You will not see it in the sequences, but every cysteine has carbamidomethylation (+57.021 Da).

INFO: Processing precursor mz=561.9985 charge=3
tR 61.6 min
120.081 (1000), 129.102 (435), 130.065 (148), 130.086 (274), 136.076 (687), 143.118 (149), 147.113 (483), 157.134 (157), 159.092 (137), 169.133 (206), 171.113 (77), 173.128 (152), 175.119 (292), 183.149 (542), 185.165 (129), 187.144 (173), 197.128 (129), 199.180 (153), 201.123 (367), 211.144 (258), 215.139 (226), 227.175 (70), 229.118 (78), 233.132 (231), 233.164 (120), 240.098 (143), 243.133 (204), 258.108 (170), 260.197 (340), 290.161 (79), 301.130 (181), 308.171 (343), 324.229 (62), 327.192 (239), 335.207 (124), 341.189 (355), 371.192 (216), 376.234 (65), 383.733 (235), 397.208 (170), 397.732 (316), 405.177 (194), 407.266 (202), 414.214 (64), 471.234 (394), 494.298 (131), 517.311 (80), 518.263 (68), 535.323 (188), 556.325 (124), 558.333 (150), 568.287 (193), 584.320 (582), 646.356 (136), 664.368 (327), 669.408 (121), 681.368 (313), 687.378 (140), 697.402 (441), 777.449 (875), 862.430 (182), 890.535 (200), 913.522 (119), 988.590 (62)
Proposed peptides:
- GIHYLLPILEQFLK: 99%
Modified residues: none
Intensity explained: 69%
Backbone bonds with an ion: 12 of 13
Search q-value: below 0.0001
Protein: Glycogen synthase (glgA, B6EQL7)
Protein's organism: Aliivibrio salmonicida
Precursor neutral mass: 1682.974 Da
Peak assignments: 120.08 immonium F, 129.10 y1-H2O, 130.09 y1-NH3, 136.08 immonium Y, 143.12 a2, 147.11 y1, 171.11 b2, 183.15 internal LP-CO, 199.18 internal LL-CO, 211.14 internal LP, 215.14 internal LE-CO, 227.18 internal LL, 240.10 internal EQ-H2O, 243.13 internal LE, 258.11 internal EQ, 260.20 y2, 290.16 b3-H2O, 301.13 internal HY, 308.17 b3, 324.23 internal LLP, 371.19 internal LEQ, 397.73 b7^2, 405.18 internal EQF, 407.27 y3, 414.21 internal IHY, 471.23 b4, 494.30 y8^2, 517.31 y4-H2O, 518.26 internal LEQF, 535.32 y4, 556.33 p-NH3^3, 584.32 b5, 646.36 y5-H2O, 664.37 y5, 669.41 a6, 697.40 b6, 777.45 y6, 890.54 y7

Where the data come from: The sample was sourced from Aliivibrio salmonicida LFI1238. Sample conditions: strain: LFI1238; medium: minimal medium with 1% beta-chitin as sole carbon source; time: mid-exponential phase. Peptides were generated by digestion with trypsin. Data were collected with HCD fragmentation on Q Exactive.